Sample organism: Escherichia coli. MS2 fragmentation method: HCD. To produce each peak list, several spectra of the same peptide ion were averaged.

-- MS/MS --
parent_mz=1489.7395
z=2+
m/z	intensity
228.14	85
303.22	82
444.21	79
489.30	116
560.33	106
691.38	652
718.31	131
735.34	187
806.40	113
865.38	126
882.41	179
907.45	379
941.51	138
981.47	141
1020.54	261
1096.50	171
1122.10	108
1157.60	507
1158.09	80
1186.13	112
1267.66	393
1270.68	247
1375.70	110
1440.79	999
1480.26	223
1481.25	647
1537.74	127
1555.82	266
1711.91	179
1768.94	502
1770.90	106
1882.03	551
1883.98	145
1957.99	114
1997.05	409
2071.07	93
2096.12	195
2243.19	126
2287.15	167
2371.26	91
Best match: N[Deamidated]LTDYGAFVDLGGVDGLLHITDMAWKR
How sure: confident, 99%
Modified residues: deamidation on N1; Chemical formula: C134H204N34O41S; Monoisotopic mass: 2977.4644 Da; Share of listed intensity explained: 81%; Bonds covered: 20 of 26; Source protein: Small ribosomal subunit protein bS1 (rpsA, P0AG67)
Annotation: y2 303.22, y3 489.30, y4 560.33, y5 691.38, y6 806.40, y7 907.45, y8 1020.54, y9 1157.60, y10 1270.68, y12 1440.79, y13 1555.82, y15 1711.91, y16 1768.94, y17 1882.03, y17^2+ 941.51, y18 1997.05, y19 2096.12, y20 2243.19, y20^2+ 1122.10, y22 2371.26, y22^2+ 1186.13, y23^2+ 1267.66, y25^2+ 1375.70, b7-H2O 718.31, b8-H2O 865.38, prec-NH3^2+ 1481.25, internal LGG 228.14